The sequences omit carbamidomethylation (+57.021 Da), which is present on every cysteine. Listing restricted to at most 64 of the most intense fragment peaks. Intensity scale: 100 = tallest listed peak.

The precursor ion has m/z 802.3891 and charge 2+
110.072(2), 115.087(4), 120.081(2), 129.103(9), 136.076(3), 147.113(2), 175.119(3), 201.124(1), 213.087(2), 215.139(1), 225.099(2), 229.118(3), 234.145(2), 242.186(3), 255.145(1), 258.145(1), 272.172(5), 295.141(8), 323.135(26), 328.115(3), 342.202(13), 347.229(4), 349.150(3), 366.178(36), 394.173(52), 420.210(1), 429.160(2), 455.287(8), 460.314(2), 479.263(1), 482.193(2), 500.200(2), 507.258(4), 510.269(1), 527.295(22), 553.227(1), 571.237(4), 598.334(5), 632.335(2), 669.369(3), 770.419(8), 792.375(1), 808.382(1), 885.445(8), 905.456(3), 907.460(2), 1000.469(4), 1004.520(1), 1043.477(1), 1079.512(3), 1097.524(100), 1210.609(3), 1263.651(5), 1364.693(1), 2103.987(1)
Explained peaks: y1+ = 175.119; internal PD = 213.087; y2-NH3+ = 255.145; y2+ = 272.172; a4+ = 295.141; b4+ = 323.135; internal PDD = 328.115; a5+ = 366.178; b5+ = 394.173; internal PDDT = 429.160; a6+ = 479.263; internal PDDTA = 500.200; b6+ = 507.258; y5-NH3+ = 510.269; y5+ = 527.295; internal PDDTAA = 571.237; y6+ = 598.334; y7+ = 669.369; y8+ = 770.419; y9+ = 885.445; y10+ = 1000.469; y11-H2O+ = 1079.512; y11+ = 1097.524; y12+ = 1210.609
Proposed peptides:
1) (-17.03)-QGGPALPDDTAAPSAPR: almost certain, 99%
Modified residues: cyclisation to pyroglutamate on the N-terminus; Chemical formula: C68H106N20O25; Share of listed intensity explained: 77%; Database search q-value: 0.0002; Neutral mass: 1602.764 Da

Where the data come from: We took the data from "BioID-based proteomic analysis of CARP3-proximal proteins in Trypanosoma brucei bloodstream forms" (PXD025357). The material is from Trypanosoma brucei. Recorded for this sample: material: cells; time: bloodstream form. Proteins were proteolysed with trypsin. For these measurements the instrument was Q Exactive. Fragment m/z values are singly charged equivalents where a charge could be assigned, and as recorded otherwise.